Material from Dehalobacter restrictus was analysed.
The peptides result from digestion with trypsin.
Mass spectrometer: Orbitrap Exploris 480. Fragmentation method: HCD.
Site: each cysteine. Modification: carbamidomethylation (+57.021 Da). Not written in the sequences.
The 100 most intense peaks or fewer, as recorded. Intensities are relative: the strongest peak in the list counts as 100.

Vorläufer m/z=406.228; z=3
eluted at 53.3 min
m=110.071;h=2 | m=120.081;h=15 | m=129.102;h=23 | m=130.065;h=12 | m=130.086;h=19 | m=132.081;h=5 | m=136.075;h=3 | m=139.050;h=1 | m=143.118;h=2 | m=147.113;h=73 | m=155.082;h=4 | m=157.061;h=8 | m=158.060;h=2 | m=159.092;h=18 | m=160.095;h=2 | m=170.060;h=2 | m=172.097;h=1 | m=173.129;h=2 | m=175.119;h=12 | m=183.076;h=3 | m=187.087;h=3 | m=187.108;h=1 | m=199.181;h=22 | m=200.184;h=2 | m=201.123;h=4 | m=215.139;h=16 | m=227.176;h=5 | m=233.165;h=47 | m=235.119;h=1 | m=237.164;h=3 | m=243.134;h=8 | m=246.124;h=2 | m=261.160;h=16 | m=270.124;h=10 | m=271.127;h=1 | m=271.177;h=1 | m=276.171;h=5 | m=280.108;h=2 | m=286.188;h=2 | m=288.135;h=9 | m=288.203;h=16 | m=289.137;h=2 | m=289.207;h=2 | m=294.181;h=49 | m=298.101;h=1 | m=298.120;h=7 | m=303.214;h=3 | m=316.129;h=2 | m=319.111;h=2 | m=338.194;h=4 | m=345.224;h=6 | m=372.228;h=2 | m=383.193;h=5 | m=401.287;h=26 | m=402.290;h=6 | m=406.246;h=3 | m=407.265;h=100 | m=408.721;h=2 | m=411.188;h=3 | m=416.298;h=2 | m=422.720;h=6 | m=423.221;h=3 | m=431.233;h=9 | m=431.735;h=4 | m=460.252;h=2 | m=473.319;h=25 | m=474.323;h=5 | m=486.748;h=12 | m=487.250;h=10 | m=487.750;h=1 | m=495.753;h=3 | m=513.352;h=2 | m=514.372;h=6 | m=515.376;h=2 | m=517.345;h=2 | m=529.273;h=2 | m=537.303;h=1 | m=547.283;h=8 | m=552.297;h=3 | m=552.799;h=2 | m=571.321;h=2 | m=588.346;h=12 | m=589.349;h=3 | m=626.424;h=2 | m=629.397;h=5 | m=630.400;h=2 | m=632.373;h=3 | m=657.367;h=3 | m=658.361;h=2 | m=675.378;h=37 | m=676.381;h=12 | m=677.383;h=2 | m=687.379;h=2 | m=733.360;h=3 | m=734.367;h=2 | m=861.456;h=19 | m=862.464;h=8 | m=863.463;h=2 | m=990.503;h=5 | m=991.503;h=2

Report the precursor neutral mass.
Evaluating 3 × (m/z − 1.00728) gives 1215.662 Da.

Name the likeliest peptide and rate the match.
ILEWSDGIRK
Certainty: very strong

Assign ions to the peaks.
129.10,y1-H2O
130.09,y1-NH3
147.11,y1
159.09,imm(W)
160.10,imm(W) 13C
199.18,a2
200.18,a2 13C
215.14,int LE-CO
227.18,b2
237.16,y4++
243.13,int LE
286.19,y2-NH3
288.14,int EW-CO
289.14,int EW-CO 13C
298.12,int EW-H2O
303.21,y2
316.13,int EW
338.19,y6++
416.30,y3
422.72,y7-NH3++
423.22,y7-NH3++ 13C
431.23,y7++
431.74,y7++ 13C
473.32,y4
474.32,y4 13C
486.75,y8-H2O++
487.25,y8-H2O++ 13C
487.75,y8-H2O++ 13C2
495.75,y8++
552.30,y9++
552.80,y9++ 13C
571.32,y5-NH3
588.35,y5
589.35,y5 13C
657.37,y6-H2O
675.38,y6
676.38,y6 13C
677.38,y6 13C2
861.46,y7
862.46,y7 13C
863.46,y7 13C2
990.50,y8
991.50,y8 13C

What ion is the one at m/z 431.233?
The peak at m/z 431.233 belongs to y7++, i.e. the last 7 residues (WSDGIRK), charge 2+.